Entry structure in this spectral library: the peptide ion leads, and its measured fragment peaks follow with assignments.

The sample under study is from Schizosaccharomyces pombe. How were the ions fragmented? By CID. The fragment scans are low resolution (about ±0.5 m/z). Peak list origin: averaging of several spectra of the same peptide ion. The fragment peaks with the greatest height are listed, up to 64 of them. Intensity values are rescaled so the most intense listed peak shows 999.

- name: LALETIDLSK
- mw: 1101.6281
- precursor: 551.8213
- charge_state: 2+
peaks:
picco 918.50 int. 999 "y8", picco 542.70 int. 840 "precursor-H2O^2+",
picco 676.40 int. 594 "y6", picco 805.40 int. 501 "y7",
picco 459.80 int. 317 "y8^2+", picco 450.80 int. 275 "y8-H2O^2+",
picco 575.40 int. 185 "y5", picco 462.30 int. 181 "y4",
picco 529.80 int. 175, picco 533.30 int. 139,
picco 919.60 int. 133 "y8 13C", picco 185.10 int. 118 "b2",
picco 543.40 int. 111, picco 539.50 int. 107,
picco 427.30 int. 102 "b4", picco 872.40 int. 99,
picco 465.80 int. 99, picco 534.20 int. 90,
picco 989.60 int. 85 "y9", picco 540.30 int. 79,
picco 677.50 int. 79 "y6 13C", picco 689.30 int. 76,
picco 253.20 int. 73, picco 464.20 int. 73,
picco 243.10 int. 72, picco 787.40 int. 72 "y7-H2O",
picco 900.50 int. 71 "y8-H2O", picco 623.40 int. 70 "b6-H2O",
picco 532.70 int. 69, picco 585.50 int. 67,
picco 510.30 int. 66 "b5-H2O", picco 521.20 int. 65,
picco 479.30 int. 65, picco 528.40 int. 65 "b5",
picco 298.20 int. 64 "b3", picco 641.40 int. 63 "b6",
picco 536.00 int. 63, picco 530.60 int. 61,
picco 347.30 int. 59 "y3", picco 230.20 int. 58,
picco 538.70 int. 53, picco 492.20 int. 53,
picco 514.40 int. 52, picco 519.50 int. 50,
picco 499.30 int. 50, picco 756.40 int. 48 "b7",
picco 873.40 int. 48, picco 713.50 int. 47,
picco 618.40 int. 46, picco 733.50 int. 46,
picco 594.30 int. 46, picco 516.30 int. 46,
picco 702.60 int. 45, picco 631.20 int. 45,
picco 806.50 int. 45 "y7 13C", picco 500.10 int. 44,
picco 537.50 int. 44, picco 526.90 int. 43,
picco 663.00 int. 41, picco 399.30 int. 39 "a4",
picco 461.20 int. 38, picco 515.30 int. 38,
picco 488.90 int. 38, picco 851.50 int. 37 "b8-H2O"
//
Est. probability: 99%